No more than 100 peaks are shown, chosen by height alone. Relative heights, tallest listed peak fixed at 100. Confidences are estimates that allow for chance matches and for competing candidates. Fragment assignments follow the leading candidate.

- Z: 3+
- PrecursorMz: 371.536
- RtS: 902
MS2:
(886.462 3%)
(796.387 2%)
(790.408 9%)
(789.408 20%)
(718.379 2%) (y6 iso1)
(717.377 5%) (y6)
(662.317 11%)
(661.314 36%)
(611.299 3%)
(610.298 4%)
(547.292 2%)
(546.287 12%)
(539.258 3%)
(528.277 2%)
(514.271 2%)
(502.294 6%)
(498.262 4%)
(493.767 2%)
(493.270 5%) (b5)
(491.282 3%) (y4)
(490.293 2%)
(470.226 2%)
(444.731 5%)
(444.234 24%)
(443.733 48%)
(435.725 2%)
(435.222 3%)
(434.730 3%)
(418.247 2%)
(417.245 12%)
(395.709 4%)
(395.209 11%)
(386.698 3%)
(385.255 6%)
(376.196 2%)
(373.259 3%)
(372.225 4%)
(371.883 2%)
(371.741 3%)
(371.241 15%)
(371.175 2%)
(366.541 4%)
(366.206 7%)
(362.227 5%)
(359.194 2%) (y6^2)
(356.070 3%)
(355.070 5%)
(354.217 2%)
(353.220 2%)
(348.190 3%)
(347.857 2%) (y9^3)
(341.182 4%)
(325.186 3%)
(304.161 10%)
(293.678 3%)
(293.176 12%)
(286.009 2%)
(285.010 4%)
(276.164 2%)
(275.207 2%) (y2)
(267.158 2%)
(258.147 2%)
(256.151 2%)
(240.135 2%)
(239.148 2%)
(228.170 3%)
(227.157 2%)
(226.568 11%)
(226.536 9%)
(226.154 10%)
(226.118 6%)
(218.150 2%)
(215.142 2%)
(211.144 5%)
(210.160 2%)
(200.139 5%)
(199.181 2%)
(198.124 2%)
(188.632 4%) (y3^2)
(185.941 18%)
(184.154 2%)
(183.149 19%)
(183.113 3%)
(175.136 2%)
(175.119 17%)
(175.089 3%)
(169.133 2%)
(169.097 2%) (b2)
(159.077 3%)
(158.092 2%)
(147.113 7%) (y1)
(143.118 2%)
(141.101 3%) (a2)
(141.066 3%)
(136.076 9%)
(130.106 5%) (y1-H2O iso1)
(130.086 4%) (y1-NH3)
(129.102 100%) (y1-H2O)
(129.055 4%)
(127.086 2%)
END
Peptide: APQVPEDTKK
Conf.: 90%
Mods: none
Formula: C48H81N13O17
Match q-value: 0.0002
Source protein: 2-amino-4-ketopentanoate thiolase (Ferpe_1991, H9UEU6)
Likely co-fragmented peptide: KVPKDEIER [z=3] - 175.119 is y1 | 228.170 is b2 | 304.161 is y2 | 417.245 is y3 | 546.287 is y4 | 661.314 is y5 | 789.408 is y6 | 886.462 is y7

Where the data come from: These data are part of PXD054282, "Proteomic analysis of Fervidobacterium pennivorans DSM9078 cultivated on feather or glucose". The sample analysed here came from Fervidobacterium pennivorans DSM 9078. The sample was digested using trypsin. Spectrometer: Orbitrap Exploris 480.